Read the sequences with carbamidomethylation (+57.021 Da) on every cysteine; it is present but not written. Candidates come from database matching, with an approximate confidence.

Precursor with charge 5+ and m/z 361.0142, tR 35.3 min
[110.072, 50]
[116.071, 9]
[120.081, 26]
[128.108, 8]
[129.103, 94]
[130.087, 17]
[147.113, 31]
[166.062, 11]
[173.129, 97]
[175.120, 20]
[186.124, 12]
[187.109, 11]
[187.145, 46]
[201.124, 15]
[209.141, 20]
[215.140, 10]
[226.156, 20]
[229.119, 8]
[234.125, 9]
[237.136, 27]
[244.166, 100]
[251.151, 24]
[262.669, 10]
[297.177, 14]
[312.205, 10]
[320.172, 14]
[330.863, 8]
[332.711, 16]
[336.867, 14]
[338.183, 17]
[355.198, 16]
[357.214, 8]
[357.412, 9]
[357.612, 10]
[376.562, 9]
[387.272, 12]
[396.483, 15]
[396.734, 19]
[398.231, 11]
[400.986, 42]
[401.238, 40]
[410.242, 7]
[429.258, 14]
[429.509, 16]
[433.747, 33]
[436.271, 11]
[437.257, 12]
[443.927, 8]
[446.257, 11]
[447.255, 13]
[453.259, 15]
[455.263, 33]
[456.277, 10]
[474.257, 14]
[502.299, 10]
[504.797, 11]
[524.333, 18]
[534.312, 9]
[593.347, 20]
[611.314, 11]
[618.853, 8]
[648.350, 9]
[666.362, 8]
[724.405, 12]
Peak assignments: [(147.113, "y_1"), (244.166, "y_2"), (187.109, "y_3(2+)"), (474.257, "y_4"), (611.314, "y_5"), (724.405, "y_6"), (455.263, "y_8(2+)"), (504.797, "y_9(2+)"), (336.867, "y_9(3+)"), (618.853, "y_11(2+)"), (534.312, "y_14(3+)"), (201.124, "b_2"), (338.183, "b_3"), (129.103, "y_1-H2O"), (130.087, "y_1-NH3"), (226.156, "y_2-H2O"), (355.198, "y_3-H2O"), (229.119, "y_4-NH3(2+)"), (446.257, "y_8-H2O(2+)"), (320.172, "b_3-H2O"), (173.129, "a_2"), (357.412, "parent-H2O(5+)"), (357.612, "parent-NH3(5+)"), (186.124, "internal GK"), (209.141, "internal HV-CO"), (237.136, "internal HV"), (251.151, "internal IH"), (357.214, "internal KLD"), (436.271, "internal GKLH"), (110.072, "immonium H")]
Best match: SIHVKLDVGKLHTQ[Deamidated]PK
Certainty: 99%
Mods: deamidation on Q14
Theoretical neutral mass: 1800.0258 Da
Mass error: +4.9 ppm
Protein match: Villin-like protein (VILL, O15195)
Neutral mass: 1800.035 Da
Order not fixed by the main ion series: S1-I2, V4-K5, L6-D7, G9-K10

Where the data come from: The sample was sourced from Homo sapiens. The digesting enzyme was trypsin. Fragmentation by HCD.